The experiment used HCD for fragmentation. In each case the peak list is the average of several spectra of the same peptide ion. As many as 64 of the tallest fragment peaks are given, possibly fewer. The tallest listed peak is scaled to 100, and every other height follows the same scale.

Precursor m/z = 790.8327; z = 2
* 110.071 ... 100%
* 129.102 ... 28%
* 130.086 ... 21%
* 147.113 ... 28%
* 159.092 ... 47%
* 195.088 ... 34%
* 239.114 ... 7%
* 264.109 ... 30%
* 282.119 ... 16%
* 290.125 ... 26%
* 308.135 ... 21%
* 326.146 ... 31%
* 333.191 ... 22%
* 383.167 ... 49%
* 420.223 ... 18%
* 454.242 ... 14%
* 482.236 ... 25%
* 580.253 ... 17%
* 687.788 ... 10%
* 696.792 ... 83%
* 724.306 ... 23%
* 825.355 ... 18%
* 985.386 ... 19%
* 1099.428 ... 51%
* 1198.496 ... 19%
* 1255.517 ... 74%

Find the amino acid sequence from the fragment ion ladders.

Converting the precursor at m/z 790.8327 (2+) to neutral mass gives 1579.651 Da.

Stepping through the y ions from the C-terminus, beginning from water plus a proton (19.018):
y1 147.113: +128.095 = K
y2 333.191: +186.078 = W
y3 420.223: +87.032 = S
y ion 580.253: +160.030 = a gap, perhaps C + G
y ion 724.306: +144.053 = a gap, perhaps G + S
y ion 825.355: +101.049 = T
y ion 985.386: +160.031 = a gap, perhaps C + G
y ion 1099.428: +114.042 = N
y ion 1198.496: +99.068 = V
y ion 1255.517: +57.021 = G
MH+ exceeds the last y ion by 325.14, corresponding to a stretch that the mass alone does not identify

b-ion series, N-terminus onward, starting at 1.007 (a proton):
b ion 326.146: +325.139 = a stretch that the mass alone does not identify
b ion 383.167: +57.021 = G
b ion 482.236: +99.069 = V

Partial sequence: [325.139 Da]GVN[160.031 Da]T[144.053 Da][160.030 Da]SWK.

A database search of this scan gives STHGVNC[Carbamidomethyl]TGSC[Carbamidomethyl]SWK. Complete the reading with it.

Gap 325.139 -> STH (325.139)
Gap 160.031 -> C[Carbamidomethyl] (160.031)
Gap 144.053 -> GS (144.053)
Gap 160.030 -> C[Carbamidomethyl] (160.031)
Total: 1579.651 Da calculated, 1579.651 Da from the precursor.

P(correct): 99%
Matched peaks: immonium H 110.071; y1-H2O 129.102; y1-NH3 130.086; y1 147.113; immonium W 159.092; int HG 195.088; int TH 239.114; b3-H2O 308.135; b3 326.146; y2 333.191; b4 383.167; y3 420.223; a5 454.242; b5 482.236; y4 580.253; y12-H2O++ 687.788; y12++ 696.792; y6 724.306; y7 825.355; y8 985.386; y9 1099.428; y10 1198.496; y11 1255.517